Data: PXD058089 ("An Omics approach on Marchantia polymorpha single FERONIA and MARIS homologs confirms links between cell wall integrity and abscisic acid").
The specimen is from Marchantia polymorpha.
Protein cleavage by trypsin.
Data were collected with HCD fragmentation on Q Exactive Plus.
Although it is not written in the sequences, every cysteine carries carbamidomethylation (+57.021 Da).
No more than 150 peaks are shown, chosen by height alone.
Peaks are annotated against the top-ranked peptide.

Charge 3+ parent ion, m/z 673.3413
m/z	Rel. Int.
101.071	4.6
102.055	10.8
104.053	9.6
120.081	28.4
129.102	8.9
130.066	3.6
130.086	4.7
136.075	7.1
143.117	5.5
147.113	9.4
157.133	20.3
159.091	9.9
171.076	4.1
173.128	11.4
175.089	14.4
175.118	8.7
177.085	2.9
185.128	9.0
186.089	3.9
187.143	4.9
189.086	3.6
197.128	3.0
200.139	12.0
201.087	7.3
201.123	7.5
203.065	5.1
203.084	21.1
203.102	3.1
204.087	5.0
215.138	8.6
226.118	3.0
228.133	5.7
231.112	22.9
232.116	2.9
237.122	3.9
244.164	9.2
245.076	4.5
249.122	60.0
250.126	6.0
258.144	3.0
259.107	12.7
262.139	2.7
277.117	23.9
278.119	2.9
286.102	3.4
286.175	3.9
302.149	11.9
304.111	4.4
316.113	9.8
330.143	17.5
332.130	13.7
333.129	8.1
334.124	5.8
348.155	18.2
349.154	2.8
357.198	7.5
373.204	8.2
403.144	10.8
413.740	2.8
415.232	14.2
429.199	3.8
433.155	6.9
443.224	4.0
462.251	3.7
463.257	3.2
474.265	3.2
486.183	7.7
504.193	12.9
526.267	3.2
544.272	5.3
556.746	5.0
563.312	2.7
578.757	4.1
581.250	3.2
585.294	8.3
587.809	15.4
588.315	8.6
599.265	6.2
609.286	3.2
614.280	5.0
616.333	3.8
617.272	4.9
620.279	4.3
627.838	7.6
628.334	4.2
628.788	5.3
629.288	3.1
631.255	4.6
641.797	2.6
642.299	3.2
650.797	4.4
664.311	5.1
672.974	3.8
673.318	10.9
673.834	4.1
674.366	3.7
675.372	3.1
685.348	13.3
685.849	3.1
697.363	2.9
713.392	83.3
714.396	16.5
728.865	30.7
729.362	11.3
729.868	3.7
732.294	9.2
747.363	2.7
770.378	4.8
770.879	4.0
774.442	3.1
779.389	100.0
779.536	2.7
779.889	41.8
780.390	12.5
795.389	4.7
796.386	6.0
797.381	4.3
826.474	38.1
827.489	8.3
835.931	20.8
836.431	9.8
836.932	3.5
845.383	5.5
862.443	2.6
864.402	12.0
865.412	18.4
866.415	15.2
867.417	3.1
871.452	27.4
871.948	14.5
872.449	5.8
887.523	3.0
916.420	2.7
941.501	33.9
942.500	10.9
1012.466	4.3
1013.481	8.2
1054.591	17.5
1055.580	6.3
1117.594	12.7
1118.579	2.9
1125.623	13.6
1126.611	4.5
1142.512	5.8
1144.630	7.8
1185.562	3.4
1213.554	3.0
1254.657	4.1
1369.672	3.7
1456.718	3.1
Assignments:
mz,ion
147.113,y1 +K
373.204,y3 +PE
616.333,y5 +SR
713.392,y6 +P
357.198,y6(2+)
826.474,y7 +L
413.740,y7(2+)
941.501,y8 +D
1054.591,y9 +L
1125.623,y10 +A
563.312,y10(2+)
1254.657,y11 +E
627.838,y11(2+)
685.348,y12(2+) +D
1456.718,y13 +S
728.865,y13(2+)
779.389,y14(2+) +T
835.931,y15(2+) +I
871.452,y16(2+) +A
277.117,b2 +EF
348.155,b3 +A
129.102,y1-H2O
130.086,y1-NH3
258.144,y2-H2O
130.066,y2-NH3(2+)
462.251,y8-H2O(2+)
770.378,y14-H2O(2+)
862.443,y16-H2O(2+)
259.107,b2-H2O
330.143,b3-H2O
443.224,b4-H2O
544.272,b5-H2O
102.055,a1
249.122,a2
157.133,int(AI-CO)
171.076,int(TS-H2O)
185.128,int(AI)
187.143,int(IT-CO)
189.086,int(TS)
197.128,int(IT-H2O)
201.087,int(EA)
203.065,int(SD)
215.138,int(IT)
245.076,int(DE)
286.102,int(TSD-H2O)
286.175,int(AIT)
304.111,int(TSD)
316.113,int(DEA)
403.144,int(SDEA)
429.199,int(DEAL)
433.155,int(TSDE)
120.081,Imm-F
250.126,a2 M+1
278.119,b2 M+1
685.849,y12(2+) M+1
714.396,y6 M+1
729.362,y13(2+) M+1
729.868,y13(2+) M+2
770.879,y14-H2O(2+) M+1
779.889,y14(2+) M+1
780.390,y14(2+) M+2
836.431,y15(2+) M+1
836.932,y15(2+) M+2
871.948,y16(2+) M+1
872.449,y16(2+) M+2
942.500,y8 M+1
Peptide: EFAITSDEALDLPSRPEK
Match confidence: 99%
PTMs: none
Theoretical neutral mass: 2017.0004 Da
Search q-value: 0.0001